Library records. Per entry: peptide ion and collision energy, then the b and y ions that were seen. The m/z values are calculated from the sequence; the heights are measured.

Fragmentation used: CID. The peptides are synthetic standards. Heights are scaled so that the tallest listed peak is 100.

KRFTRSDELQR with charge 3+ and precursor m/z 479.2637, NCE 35
175.119	11	y1
208.634	1	y3(2+)
285.203	4	b2
303.178	4	y2
345.214	7	b5(2+)
374.185	1	y6(2+)
388.730	3	b6(2+)
416.262	21	y3
432.272	3	b3
446.243	100	b7(2+)
452.236	1	y7(2+)
502.760	8	y8(2+)
510.765	17	b8(2+)
545.304	51	y4
567.307	24	b9(2+)
576.294	44	y9(2+)
631.336	27	b10(2+)
660.331	5	y5
747.363	8	y6

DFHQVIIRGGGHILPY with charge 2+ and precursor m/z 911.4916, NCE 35
279.134	3	y2
392.218	3	y3
400.162	2	b3
528.220	5	b4
627.289	6	b5
642.361	1	y5
659.344	40	b12(2+)
715.886	52	b13(2+)
740.373	5	b6
772.428	100	b14(2+)
780.444	4	y14(2+)
813.425	3	y8
820.955	7	b15(2+)
853.457	9	b7
969.526	5	y9
1009.558	5	b8
1066.579	2	b9
1082.611	5	y10
1123.601	3	b10
1180.622	3	b11
1195.695	6	y11
1294.763	4	y12
1317.681	3	b12
1422.822	2	y13
1430.765	7	b13
1543.849	8	b14

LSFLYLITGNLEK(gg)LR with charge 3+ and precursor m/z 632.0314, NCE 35
201.123	7	b2
288.203	4	y2
330.195	21	y4(2+)
348.192	12	b3
386.737	5	y5(2+)
443.759	4	y6(2+)
461.276	13	b4
472.270	19	y7(2+)
522.793	46	y8(2+)
530.341	10	y3
579.336	35	y9(2+)
624.339	6	b5
635.878	2	y10(2+)
659.383	17	y4
717.409	100	y11(2+)
737.423	10	b6
772.468	4	y5
773.951	62	y12(2+)
803.946	1	b13(2+)
847.485	95	y13(2+)
850.507	6	b7
886.510	3	y6
891.001	26	y14(2+)
943.532	7	y7
951.555	3	b8
1044.580	8	y8
1122.619	1	b10
1157.664	2	y9

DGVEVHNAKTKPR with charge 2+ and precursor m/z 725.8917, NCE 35
272.124	8	b3
400.267	7	y3
401.167	6	b4
407.748	2	y7(2+)
476.278	10	y8(2+)
501.314	9	y4
525.812	13	y9(2+)
590.309	11	b11(2+)
629.409	13	y5
637.294	10	b6
638.836	3	b12(2+)
639.867	6	y11(2+)
668.378	100	y12(2+)
700.446	15	y6
751.337	3	b7
814.489	26	y7
822.374	6	b8
950.469	3	b9
951.548	29	y8
1050.617	6	y9
1051.517	6	b10
1179.612	10	b11

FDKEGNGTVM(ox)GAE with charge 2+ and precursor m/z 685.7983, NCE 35
219.098	2	y2
263.103	1	b2
276.119	14	y3
346.156	1	b6(2+)
391.198	7	b3
423.154	27	y4
425.190	100	b8(2+)
520.240	17	b4
522.223	27	y5
548.242	5	b10(2+)
554.751	39	y11(2+)
577.262	8	b5
612.264	34	y12(2+)
623.271	14	y6
748.326	3	b7
794.335	7	y8
849.374	8	b8
851.356	16	y9
948.442	26	b9
980.399	12	y10
1095.478	20	b10
1108.494	7	y11
1152.499	5	b11
1223.521	5	y12

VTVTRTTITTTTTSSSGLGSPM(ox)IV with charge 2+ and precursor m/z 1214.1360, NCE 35
378.206	2	y3
475.258	100	y4
557.341	7	b5
562.291	26	y5
619.312	16	y6
759.436	15	b7
789.417	17	y8
819.931	5	b16(2+)
848.442	5	b17(2+)
872.520	41	b8
876.450	46	y9
904.984	2	b18(2+)
963.482	20	y10
973.568	10	b9
977.010	15	b20(2+)
1014.020	16	y20(2+)
1025.537	35	b21(2+)
1050.514	12	y11
1064.544	12	y21(2+)
1074.615	15	b10
1099.054	11	b22(2+)
1114.078	12	y22(2+)
1151.561	34	y12
1155.597	59	b23(2+)
1164.602	10	y23(2+)
1175.663	28	b11
1252.609	11	y13
1276.711	15	b12
1353.657	2	y14
1377.758	11	b13
1454.704	10	y15
1464.790	26	b14
1551.822	46	b15
1555.752	23	y16
1638.854	33	b16
1668.836	17	y17
1695.876	10	b17
1808.960	90	b18
1865.981	18	b19
1953.014	79	b20

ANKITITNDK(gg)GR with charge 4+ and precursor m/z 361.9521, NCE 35
175.119	2	y1
186.087	4	b2
197.107	1	y4(3+)
214.137	2	b4(2+)
232.140	25	y2
235.121	1	y5(3+)
237.643	8	y3(2+)
264.661	16	b5(2+)
268.803	19	y6(3+)
295.156	9	y4(2+)
306.498	9	y7(3+)
314.182	4	b3
321.203	9	b6(2+)
340.181	16	y8(3+)
352.178	25	y5(2+)
371.727	5	b7(2+)
377.875	3	y9(3+)
402.702	100	y6(2+)
405.223	8	b10(3+)
420.574	32	y10(3+)
424.230	1	b11(3+)
427.266	9	b4
428.748	4	b8(2+)
458.588	32	y11(3+)
459.244	78	y7(2+)
474.278	6	y3
486.261	5	b9(2+)
509.767	35	y8(2+)
528.314	19	b5
566.309	2	y9(2+)
589.305	6	y4
641.398	6	b6
703.348	3	y5
804.396	2	y6